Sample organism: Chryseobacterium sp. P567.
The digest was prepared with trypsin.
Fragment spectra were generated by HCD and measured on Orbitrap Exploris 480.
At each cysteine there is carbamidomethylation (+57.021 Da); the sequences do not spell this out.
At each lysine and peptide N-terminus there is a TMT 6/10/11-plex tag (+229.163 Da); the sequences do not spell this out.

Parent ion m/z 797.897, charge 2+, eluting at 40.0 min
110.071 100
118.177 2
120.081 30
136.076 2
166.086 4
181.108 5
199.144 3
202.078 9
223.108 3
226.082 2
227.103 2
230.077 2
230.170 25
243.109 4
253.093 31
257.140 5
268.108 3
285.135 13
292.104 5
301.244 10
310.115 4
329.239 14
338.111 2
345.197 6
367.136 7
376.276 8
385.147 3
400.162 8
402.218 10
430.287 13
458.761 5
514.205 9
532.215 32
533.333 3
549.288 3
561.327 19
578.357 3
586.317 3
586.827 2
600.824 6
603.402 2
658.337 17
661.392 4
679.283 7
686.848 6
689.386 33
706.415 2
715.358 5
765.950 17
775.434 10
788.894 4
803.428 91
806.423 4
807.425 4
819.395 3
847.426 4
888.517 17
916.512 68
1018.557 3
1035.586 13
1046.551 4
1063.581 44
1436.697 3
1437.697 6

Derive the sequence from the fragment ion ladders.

Precursor m/z 797.897 at 2+ works out to 1593.779 Da neutral mass.

Start at 19.018 (water plus a proton) and follow the y series from the C-terminus:
y1 166.086: +147.068 = F
y2 223.108: +57.022 = G
y? 532.215: +309.107 = a gap (residues unknown)
y? 679.283: +147.068 = F
From the final y ion to the full peptide (MH+): 915.50 = a gap (residues unknown)

From the N-terminus, the b series, with one proton (1.007) as its origin:
b1 329.239: +328.232 = V with the terminal +229.16
b2 430.287: +101.048 = T
b3 561.327: +131.040 = M
b4 689.386: +128.059 = Q
b5 803.428: +114.042 = N
b6 916.512: +113.084 = L/I
b7 1063.581: +147.069 = F

Reading, N- to C-terminus: VTMQNLF[309.107]GF (unresolved stretches are given as masses). Leu and Ile weigh the same, so both are written L.

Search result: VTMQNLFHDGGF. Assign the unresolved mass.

The gap of 309.107 is HDG, calculated 309.107.
Peptide mass: 1593.781 Da (calculated).

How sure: 0.99
Peak assignments: [(110.071, "imm H"), (120.081, "imm F"), (166.086, "y1"), (223.108, "y2"), (230.077, "int. DGG"), (230.170, "tag ion"), (243.109, "int. QN"), (253.093, "int. HD"), (257.140, "int. FH-CO"), (285.135, "int. FH"), (301.244, "a1"), (310.115, "int. HDG"), (329.239, "b1"), (367.136, "int. HDGG"), (400.162, "int. FHD"), (430.287, "b2"), (514.205, "y5-H2O"), (532.215, "y5"), (533.333, "a3"), (561.327, "b3"), (600.824, "b8++"), (658.337, "b9++"), (661.392, "a4"), (679.283, "y6"), (686.848, "b10++"), (689.386, "b4"), (715.358, "b11++"), (775.434, "a5"), (788.894, "p-H2O++"), (803.428, "b5"), (888.517, "a6"), (916.512, "b6"), (1035.586, "a7"), (1046.551, "b7-NH3"), (1063.581, "b7")]